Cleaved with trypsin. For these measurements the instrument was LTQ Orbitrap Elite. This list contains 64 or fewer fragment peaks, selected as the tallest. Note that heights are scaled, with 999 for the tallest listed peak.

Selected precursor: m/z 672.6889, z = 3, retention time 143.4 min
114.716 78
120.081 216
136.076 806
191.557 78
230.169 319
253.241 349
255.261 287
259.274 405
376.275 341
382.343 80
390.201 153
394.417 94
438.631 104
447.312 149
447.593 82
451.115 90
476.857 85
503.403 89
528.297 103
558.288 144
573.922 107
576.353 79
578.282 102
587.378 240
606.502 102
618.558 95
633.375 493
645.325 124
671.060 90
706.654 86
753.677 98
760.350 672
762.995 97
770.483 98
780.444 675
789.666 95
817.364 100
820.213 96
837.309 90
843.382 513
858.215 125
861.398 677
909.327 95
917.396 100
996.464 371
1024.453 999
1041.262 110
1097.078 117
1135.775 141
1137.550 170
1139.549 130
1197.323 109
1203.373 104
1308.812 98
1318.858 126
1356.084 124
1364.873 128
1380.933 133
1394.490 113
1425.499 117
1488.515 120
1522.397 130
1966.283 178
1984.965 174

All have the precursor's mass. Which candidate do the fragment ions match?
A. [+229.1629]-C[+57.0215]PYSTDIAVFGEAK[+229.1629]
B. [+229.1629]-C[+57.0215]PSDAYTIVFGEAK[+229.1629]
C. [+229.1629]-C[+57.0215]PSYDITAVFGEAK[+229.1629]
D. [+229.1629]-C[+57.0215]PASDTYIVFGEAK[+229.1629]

The answer is [+229.1629]-C[+57.0215]PASDTYIVFGEAK[+229.1629], option D.

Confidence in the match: confident, 99%
Annotated peaks: y1 (376.28), y2 (447.31), y3 (576.35), y4 (633.38), y5 (780.44), b1 (390.20), b3 (558.29), b4 (645.33), b5 (760.35), b6 (861.40), b7 (1024.45), b8 (1137.55), b6-H2O (843.38), a7 (996.46), imm. F (120.08), imm. Y (136.08), whole tag (230.17)